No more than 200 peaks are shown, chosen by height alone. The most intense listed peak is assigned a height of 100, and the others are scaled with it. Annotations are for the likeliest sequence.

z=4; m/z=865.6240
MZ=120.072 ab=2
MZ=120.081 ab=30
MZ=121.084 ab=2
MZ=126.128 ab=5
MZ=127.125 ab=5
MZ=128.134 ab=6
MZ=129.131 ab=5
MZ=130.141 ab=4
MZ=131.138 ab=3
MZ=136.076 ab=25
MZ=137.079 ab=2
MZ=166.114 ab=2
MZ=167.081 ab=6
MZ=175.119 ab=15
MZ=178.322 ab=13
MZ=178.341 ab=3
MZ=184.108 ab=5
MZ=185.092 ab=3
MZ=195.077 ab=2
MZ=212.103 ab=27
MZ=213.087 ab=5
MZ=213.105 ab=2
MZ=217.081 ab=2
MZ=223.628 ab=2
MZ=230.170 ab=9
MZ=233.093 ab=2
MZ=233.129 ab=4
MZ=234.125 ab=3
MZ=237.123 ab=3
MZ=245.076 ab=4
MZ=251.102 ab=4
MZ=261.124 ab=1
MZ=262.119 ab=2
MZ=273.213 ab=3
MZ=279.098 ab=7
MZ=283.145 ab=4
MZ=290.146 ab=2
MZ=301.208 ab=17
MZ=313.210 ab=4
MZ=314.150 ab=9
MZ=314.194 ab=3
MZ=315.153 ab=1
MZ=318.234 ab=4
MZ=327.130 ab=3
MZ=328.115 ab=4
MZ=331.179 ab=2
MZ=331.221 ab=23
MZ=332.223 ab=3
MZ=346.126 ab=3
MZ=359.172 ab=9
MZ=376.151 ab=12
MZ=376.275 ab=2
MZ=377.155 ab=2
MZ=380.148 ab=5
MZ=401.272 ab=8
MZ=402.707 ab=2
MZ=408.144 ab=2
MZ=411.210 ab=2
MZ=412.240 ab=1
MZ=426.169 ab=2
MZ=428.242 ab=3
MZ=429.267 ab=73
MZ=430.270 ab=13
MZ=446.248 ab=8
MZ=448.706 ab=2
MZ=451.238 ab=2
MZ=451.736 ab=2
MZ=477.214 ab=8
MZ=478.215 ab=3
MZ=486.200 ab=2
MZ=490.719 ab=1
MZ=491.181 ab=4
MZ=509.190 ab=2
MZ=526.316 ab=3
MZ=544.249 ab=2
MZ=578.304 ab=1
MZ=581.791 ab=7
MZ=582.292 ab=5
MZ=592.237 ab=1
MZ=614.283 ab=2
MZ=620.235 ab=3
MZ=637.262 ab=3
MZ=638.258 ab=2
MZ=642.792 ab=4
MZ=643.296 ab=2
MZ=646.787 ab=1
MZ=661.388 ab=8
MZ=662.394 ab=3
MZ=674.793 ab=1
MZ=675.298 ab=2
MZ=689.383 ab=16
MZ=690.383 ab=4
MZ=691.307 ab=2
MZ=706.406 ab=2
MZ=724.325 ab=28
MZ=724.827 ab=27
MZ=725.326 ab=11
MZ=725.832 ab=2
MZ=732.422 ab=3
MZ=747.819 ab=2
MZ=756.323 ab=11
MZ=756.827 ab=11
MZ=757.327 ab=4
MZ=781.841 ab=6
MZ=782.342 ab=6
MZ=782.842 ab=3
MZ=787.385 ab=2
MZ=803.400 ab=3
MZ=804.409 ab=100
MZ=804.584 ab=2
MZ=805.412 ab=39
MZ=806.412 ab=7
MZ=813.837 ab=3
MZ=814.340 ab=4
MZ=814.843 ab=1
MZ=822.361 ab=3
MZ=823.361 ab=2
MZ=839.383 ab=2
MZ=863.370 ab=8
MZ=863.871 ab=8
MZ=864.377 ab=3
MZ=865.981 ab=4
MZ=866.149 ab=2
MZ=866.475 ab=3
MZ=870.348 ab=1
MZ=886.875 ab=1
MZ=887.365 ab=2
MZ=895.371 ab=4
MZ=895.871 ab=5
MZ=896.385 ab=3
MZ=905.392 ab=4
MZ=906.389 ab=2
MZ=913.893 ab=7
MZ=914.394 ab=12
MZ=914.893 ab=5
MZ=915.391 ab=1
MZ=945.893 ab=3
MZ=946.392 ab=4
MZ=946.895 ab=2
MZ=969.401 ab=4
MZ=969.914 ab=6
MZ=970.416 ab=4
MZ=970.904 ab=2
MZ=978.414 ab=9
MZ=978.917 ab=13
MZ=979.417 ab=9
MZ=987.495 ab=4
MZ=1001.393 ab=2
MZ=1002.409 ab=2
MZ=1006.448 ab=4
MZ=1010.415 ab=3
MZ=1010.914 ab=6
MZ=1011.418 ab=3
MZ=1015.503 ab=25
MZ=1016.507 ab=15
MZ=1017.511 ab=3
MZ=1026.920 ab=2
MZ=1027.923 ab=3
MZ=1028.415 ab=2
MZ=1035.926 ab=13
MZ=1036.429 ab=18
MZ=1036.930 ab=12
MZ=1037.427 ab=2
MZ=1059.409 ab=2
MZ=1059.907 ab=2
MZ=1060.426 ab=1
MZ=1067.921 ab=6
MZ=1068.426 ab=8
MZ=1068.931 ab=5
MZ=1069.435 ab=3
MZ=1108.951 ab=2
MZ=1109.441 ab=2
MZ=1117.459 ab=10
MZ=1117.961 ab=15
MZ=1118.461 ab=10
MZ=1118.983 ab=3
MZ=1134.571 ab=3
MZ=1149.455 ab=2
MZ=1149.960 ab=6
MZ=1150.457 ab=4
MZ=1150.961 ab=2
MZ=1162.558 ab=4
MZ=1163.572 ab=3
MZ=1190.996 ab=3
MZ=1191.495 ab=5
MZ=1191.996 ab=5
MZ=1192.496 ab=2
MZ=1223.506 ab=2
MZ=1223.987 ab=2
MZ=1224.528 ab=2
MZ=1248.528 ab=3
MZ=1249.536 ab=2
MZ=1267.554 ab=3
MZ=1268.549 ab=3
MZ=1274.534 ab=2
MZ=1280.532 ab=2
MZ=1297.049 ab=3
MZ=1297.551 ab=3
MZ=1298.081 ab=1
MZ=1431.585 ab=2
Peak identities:
175.119	y1 +R
331.221	y2 +R
166.114	y2^2+
446.248	y3 +D
223.628	y3^2+
839.383	y6 +MFD
674.793	y11^2+
756.323	y12^2+ +Y
813.837	y13^2+ +D
895.371	y14^2+ +Y
945.893	y15^2+ +T
1010.415	y16^2+ +E
1067.921	y17^2+ +D
1149.455	y18^2+ +Y
301.208	b1 +(tmt)-A
429.267	b2 +Q
526.316	b3 +P
689.383	b4 +Y
804.409	b5 +D
1015.503	b7 +PN
313.210	y2-H2O
314.194	y2-NH3
544.249	y4-NH3
822.361	y6-NH3
969.401	y7-NH3
1274.534	y10-NH3
642.792	y11-CH4SO^2+
724.325	y12-CH4SO^2+
781.841	y13-CH4SO^2+
863.370	y14-CH4SO^2+
913.893	y15-CH4SO^2+
978.414	y16-CH4SO^2+
1035.926	y17-CH4SO^2+
1059.409	y17-NH3^2+
1117.459	y18-CH4SO^2+
412.240	b2-NH3
787.385	b5-NH3
273.213	a1
401.272	a2
661.388	a4
184.108	internal PN-CO
185.092	internal DP-CO
212.103	internal PN
213.087	internal DP
217.081	internal DE-CO
233.129	internal PY-CO
234.125	internal NF-CO
245.076	internal DE
251.102	internal YD-CO
261.124	internal PY
262.119	internal NF
279.098	internal YD
327.130	internal DPN
328.115	internal DET-H2O
346.126	internal DET
359.172	internal PNF
376.151	internal PYD
380.148	internal TYD
426.169	internal FYD
509.190	internal YDET
637.262	internal PNFYD
120.081	imm. F
136.076	imm. Y
230.170	cleaved tag
126.128	reporter
127.125	reporter
128.134	reporter
129.131	reporter
130.141	reporter
131.138	reporter
121.084	imm. F iso1
137.079	imm. Y iso1
213.105	internal PN iso1
332.223	y2 iso1
377.155	internal PYD iso1
430.270	b2 iso1
643.296	y11-CH4SO^2+ iso1
662.394	a4 iso1
690.383	b4 iso1
724.827	y12-CH4SO^2+ iso1
725.326	y12-CH4SO^2+ iso2
725.832	y12-CH4SO^2+ iso3
756.827	y12^2+ iso1
757.327	y12^2+ iso2
782.342	y13-CH4SO^2+ iso1
782.842	y13-CH4SO^2+ iso2
805.412	b5 iso1
806.412	b5 iso2
814.340	y13^2+ iso1
814.843	y13^2+ iso2
823.361	y6-NH3 iso1
863.871	y14-CH4SO^2+ iso1
864.377	y14-CH4SO^2+ iso2
895.871	y14^2+ iso1
914.394	y15-CH4SO^2+ iso1
914.893	y15-CH4SO^2+ iso2
915.391	y15-CH4SO^2+ iso3
946.392	y15^2+ iso1
946.895	y15^2+ iso2
978.917	y16-CH4SO^2+ iso1
979.417	y16-CH4SO^2+ iso2
1010.914	y16^2+ iso1
1011.418	y16^2+ iso2
1016.507	b7 iso1
1017.511	b7 iso2
1036.429	y17-CH4SO^2+ iso1
1036.930	y17-CH4SO^2+ iso2
1037.427	y17-CH4SO^2+ iso3
1059.907	y17-NH3^2+ iso1
1068.426	y17^2+ iso1
1068.931	y17^2+ iso2
1069.435	y17^2+ iso3
1117.961	y18-CH4SO^2+ iso1
1118.461	y18-CH4SO^2+ iso2
Best hit: (tmt)-AQPYDPNFYDETYDYGGFTM(ox)MFDDRR [favoured]; else (tmt)-AQPYDPNFYDETYDYGGFTMM(ox)FDDRR [outside chance]
Too few site-determining ions to place the modification firmly.
Organism: Homo sapiens

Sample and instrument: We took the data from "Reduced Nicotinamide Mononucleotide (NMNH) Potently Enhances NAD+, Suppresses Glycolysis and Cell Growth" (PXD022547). This sample is of Homo sapiens origin. Experimental condition: material: cultured cells. The sample was digested using trypsin. The peptide ions were fragmented by HCD; the mass spectrometer was Orbitrap Fusion Lumos.